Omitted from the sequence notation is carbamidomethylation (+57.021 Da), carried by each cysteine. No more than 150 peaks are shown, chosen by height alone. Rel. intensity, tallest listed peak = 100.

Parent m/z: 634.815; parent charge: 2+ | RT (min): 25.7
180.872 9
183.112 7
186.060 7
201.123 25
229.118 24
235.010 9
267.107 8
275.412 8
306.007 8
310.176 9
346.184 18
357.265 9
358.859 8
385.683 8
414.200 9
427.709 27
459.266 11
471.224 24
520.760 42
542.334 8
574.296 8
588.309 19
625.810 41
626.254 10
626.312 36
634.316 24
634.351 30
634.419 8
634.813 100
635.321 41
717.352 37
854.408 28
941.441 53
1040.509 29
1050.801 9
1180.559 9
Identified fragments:
346.18 → y4
459.27 → y5
588.31 → y6
717.35 → y7
854.41 → y8
427.71 → y8^2
941.44 → y9
471.22 → y9^2
1040.51 → y10
520.76 → y10^2
229.12 → b2
310.18 → b3-H2O
201.12 → a2
625.81 → parent-H2O^2
634.81 → parent^2
267.11 → int. HE
626.31 → parent-H2O^2+i
Peptide call: EVVSHEELGGGR (firm)
Formula: C52H85N17O20; Cleavages seen: 7 of 11; Neutral mass: 1267.615 Da

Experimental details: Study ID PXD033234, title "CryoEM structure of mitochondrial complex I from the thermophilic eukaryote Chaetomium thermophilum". organism=Thermochaetoides thermophila. Purified complex I reduced with TCEP, alkylated with IAA, digested on S-Trap, C18 desalted; nanoLC on 50 cm C18 column, 45 min gradient, Orbitrap Fusion Lumos data-dependent HCD. Conditions of this sample: material: purified mitochondrial complex I. enzyme=trypsin. Instrument: Orbitrap Fusion Lumos; fragmentation: HCD.